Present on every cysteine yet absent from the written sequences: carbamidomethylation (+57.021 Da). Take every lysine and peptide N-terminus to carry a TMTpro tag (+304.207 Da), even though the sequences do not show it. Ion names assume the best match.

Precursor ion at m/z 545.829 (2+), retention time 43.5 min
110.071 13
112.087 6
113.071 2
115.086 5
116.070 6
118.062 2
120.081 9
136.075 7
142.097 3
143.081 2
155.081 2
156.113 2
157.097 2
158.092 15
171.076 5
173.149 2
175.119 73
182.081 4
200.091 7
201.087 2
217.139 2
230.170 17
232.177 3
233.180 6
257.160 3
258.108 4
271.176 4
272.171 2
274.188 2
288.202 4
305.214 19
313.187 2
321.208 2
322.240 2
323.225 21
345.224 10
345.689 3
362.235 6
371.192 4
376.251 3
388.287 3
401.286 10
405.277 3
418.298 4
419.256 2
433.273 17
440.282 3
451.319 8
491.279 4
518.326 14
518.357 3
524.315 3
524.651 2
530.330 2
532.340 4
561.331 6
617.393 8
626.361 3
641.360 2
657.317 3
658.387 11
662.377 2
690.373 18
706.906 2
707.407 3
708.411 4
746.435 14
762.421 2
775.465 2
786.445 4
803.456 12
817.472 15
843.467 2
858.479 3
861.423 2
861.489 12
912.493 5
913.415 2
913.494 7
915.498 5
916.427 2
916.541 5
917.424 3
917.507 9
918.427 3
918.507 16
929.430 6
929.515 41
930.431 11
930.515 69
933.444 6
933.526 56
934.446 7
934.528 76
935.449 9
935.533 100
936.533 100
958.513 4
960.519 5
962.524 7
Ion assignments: 175.119 y1 | 305.214 tag ion | 690.373 b4 | 433.273 b2 | 158.092 y1-NH3 | 803.456 b5 | 658.387 y5 | 401.286 y3 | 362.235 b1 | 561.331 b3 | 112.087 R-NH3 immonium | 916.541 b6 | 271.176 y2-NH3 | 288.202 y2 | 405.277 a2 | 641.360 y5-NH3 | 662.377 a4 | 530.330 y4 | 775.465 a5
Proposed sequence: GAQELLR
Confidence in the match: 95%
Mods: only the fixed ones | Molecular formula: C41[13C]7H84N12[15N]2O14 | Bond coverage: 6 of 6

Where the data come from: Source species: Homo sapiens. Protein digestion was performed with trypsin. Mass spectrometer: Orbitrap Exploris 480. Fragmentation method: HCD.